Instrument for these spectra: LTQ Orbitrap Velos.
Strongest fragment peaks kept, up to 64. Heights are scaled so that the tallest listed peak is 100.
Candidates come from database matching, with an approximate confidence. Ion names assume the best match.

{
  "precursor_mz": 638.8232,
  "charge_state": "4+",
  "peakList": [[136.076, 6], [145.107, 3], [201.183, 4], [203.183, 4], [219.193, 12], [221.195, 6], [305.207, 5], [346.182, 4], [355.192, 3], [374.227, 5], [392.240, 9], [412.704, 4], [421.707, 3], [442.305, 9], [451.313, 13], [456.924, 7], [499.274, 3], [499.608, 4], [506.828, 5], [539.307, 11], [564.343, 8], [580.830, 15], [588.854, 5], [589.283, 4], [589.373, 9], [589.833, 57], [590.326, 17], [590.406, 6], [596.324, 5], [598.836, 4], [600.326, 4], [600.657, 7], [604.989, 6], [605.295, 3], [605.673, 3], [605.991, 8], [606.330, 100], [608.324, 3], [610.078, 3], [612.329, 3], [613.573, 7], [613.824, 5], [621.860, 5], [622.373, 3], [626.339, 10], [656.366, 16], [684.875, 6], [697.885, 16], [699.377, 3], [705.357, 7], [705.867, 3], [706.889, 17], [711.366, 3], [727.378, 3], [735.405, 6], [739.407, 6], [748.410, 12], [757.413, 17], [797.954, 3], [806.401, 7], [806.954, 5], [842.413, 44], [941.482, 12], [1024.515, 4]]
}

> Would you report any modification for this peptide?
Yes. To be listed: an iTRAQ 8-plex tag on the N-terminus, phosphorylation on S9, an iTRAQ 8-plex tag on K13 and an iTRAQ 8-plex tag on K14.

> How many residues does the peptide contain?
Its length is 14 residues.

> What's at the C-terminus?
K (lysine).

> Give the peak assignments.
y1 +K(+304.21) at 451.313 | y2^2+ +K(+304.21) at 442.305 | y3^2+ +E at 506.828 | y4^2+ +D at 564.343 | y5^2+ +D at 621.860 | y6^2+ +S(+79.97) at 705.357 | y8^2+ +TT at 806.401 | b1 +(+304.21)-S at 392.240 | b2 +F at 539.307 | b3 +S at 626.339 | b4 +T at 727.378 | b5 +D at 842.413 | b6 +V at 941.482 | y6-H3PO4^2+ at 656.366 | y7-H3PO4^2+ at 706.889 | y8-H3PO4^2+ at 757.413 | y9-H3PO4^2+ at 806.954 | b3-H2O at 608.324 | b7-H2O at 1024.515 | cleaved tag at 305.207 | y5^2+ iso1 at 622.373 | y6^2+ iso1 at 705.867

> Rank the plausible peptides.
(+304.21)-SFSTDVTTS(+79.97)DDEK(+304.21)K(+304.21)
ID confidence: 95%

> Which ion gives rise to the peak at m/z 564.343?
The signal at m/z 564.343 is annotated y4^2+: the last 4 residues (DEKK), charge 2+.